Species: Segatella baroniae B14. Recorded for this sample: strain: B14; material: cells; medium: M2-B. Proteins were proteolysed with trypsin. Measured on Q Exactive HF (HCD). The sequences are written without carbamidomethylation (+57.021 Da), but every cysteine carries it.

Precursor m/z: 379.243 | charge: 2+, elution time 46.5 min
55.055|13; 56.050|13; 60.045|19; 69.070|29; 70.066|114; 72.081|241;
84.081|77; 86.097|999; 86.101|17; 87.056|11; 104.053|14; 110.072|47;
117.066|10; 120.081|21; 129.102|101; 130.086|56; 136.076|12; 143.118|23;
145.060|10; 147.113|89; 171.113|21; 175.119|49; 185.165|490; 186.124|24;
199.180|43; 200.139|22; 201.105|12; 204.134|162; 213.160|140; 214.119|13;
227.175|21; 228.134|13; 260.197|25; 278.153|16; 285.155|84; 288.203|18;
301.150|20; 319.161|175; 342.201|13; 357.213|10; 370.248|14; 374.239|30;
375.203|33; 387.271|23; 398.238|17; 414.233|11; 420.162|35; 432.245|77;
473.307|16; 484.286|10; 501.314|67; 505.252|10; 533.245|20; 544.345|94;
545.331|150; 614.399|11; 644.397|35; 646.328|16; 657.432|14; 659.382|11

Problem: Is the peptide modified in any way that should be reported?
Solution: No modification to report.

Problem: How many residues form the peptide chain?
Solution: It contains 7 residues.

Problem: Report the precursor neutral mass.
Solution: (m/z − 1.00728) × 2 = 756.471 Da.

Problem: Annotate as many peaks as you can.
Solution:
- 147.11: y1 +K
- 204.13: y2 +G
- 319.16: y3 +D
- 432.25: y4 +I
- 545.33: y5 +I
- 644.40: y6 +V
- 213.16: b2 +IV
- 129.10: y1-H2O
- 130.09: y1-NH3
- 186.12: y2-H2O
- 301.15: y3-H2O
- 414.23: y4-H2O
- 185.17: a2
- 199.18: II-CO internal
- 227.18: II internal
- 342.20: IID internal
- 72.08: immonium V
- 84.08: immonium K-NH3
- 86.10: immonium L/I

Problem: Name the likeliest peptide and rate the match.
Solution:
#1 IVIIDGK, probability 99%
Likely co-fragmented peptide: VIAVNIK, charge 2, m/z 378.75; its peaks: y2 260.20, y3 374.24, y4 473.31, y5 544.35, y6 657.43